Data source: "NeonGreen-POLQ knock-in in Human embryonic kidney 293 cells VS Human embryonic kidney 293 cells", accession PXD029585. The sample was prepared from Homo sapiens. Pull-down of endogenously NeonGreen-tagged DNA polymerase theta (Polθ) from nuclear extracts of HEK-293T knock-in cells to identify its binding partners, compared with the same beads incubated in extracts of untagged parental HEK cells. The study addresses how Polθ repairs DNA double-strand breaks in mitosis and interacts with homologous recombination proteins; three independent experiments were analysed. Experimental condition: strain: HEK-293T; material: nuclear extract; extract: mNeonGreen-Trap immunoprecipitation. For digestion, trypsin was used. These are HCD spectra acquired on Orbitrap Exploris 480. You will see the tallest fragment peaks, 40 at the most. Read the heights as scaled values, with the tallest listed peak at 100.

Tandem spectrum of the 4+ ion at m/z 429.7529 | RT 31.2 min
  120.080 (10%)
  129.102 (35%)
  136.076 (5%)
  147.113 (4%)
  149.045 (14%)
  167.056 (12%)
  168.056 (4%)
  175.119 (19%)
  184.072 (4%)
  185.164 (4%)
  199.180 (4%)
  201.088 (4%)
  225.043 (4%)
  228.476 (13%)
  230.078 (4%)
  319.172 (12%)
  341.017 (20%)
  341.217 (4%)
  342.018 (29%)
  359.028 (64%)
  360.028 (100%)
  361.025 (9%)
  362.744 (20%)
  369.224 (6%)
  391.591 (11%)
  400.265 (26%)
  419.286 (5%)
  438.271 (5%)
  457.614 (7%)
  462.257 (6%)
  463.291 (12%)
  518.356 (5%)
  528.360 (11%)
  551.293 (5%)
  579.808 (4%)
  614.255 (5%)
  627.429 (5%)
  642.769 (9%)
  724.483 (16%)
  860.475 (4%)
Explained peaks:
- y1+, 175.119
- y3+, 400.265
- y4+, 528.360
- y5+, 627.429
- y6+, 724.483
- y6++, 362.744
- y7++, 419.286
- y9++, 518.356
- y10+++, 391.591
- y12+++, 463.291
- b2+, 230.078
Hits:
#1 NDVTNHVVLPVKPKR (very high)
PTMs: none | Error: -1.0 ppm